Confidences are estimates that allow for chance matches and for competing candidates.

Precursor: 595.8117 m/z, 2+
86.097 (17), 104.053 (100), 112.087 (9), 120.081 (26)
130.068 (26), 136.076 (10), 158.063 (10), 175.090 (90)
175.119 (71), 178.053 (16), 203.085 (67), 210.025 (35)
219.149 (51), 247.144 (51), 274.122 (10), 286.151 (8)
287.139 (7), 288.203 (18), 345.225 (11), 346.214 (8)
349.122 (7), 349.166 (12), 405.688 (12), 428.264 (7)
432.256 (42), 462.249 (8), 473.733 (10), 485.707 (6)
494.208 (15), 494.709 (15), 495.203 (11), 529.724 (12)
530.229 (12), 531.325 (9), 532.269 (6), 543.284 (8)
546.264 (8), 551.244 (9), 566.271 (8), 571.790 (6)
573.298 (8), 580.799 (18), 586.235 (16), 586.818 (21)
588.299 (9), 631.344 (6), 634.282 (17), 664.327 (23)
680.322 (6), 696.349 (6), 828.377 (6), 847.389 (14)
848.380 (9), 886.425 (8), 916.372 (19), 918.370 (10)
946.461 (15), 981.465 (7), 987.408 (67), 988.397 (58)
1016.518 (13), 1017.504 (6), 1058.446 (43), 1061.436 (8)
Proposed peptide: VFVYEVSGLR plus a sodium ion in place of a proton (+21.982 Da), site not determined
Conf.: highly likely
Other contenders: n/a
Protein match: Phycobilisome 8.9 kDa linker polypeptide, phycocyanin-associated, rod (cpcD, P73202)
Location: 19-28
Annotation: 175.119 (y1+), 288.203 (y2+), 345.225 (y3+), 432.256 (y4+), 531.325 (y5+), 247.144 (b2+), 346.214 (b3+), 219.149 (a2+), 86.097 (imm L/I), 112.087 (imm R-NH3), 120.081 (imm F), 136.076 (imm Y)

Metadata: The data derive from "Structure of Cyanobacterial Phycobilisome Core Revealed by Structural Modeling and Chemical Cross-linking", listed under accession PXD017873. The sample was prepared from Synechocystis sp. PCC 6803 substr. GT-S. The sample: treatment: BS3 chemical cross-linking. Digestion of the proteins employed trypsin. Instrument = Q Exactive HF.